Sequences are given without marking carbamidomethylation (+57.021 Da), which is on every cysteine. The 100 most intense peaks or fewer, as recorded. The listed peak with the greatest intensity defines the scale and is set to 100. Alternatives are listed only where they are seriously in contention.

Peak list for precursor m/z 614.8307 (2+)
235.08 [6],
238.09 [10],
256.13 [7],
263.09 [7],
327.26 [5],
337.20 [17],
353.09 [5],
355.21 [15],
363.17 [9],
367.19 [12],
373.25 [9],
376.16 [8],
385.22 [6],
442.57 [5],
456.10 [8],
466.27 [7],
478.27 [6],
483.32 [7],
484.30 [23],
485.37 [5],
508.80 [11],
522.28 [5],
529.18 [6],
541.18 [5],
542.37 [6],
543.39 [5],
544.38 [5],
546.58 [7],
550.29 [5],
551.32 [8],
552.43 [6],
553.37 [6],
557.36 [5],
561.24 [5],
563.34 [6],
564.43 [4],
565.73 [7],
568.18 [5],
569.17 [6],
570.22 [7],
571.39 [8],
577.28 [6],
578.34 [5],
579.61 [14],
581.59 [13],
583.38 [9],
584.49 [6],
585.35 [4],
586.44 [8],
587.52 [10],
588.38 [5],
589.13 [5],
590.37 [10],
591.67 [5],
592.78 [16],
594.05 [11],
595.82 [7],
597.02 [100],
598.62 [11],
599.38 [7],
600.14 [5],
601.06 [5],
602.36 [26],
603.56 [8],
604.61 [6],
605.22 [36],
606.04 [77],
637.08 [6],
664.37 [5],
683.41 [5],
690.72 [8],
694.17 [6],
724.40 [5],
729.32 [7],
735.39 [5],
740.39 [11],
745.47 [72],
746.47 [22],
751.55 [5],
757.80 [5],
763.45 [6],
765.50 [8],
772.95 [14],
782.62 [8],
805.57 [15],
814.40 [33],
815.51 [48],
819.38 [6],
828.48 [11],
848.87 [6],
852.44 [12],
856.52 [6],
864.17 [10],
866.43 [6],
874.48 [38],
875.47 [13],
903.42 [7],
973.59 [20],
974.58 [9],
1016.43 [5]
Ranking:
  (fo)-VKVEPAVDTSR (70%)
  another sequence or form (30%)
Neutral mass: 1227.647 Da
Peaks accounted for:
b2	256.13
a3	327.26
b3-H2O	337.20
b3	355.21
y3	363.17
y7++	373.25
b4-H2O	466.27
y4	478.27
b4	484.30
b4 iso1	485.37
y10++	551.32
b5-H2O	563.34
y5	577.28
precursor-H2O++	606.04
y7	745.47
y7 iso1	746.47
b7	751.55
y8-H2O	856.52
b8	866.43
y8	874.48
y8 iso1	875.47
y9	973.59
y9 iso1	974.58

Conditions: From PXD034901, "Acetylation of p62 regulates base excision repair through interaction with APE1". Biological source: Homo sapiens. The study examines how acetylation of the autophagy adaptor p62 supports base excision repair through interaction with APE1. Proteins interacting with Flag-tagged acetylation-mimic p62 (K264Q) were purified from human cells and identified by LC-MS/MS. Proteolysis was carried out with trypsin. The peptide ions were fragmented by CID; the mass spectrometer was LTQ Orbitrap Elite. Low-resolution MS/MS; allow 0.5 m/z on fragment masses.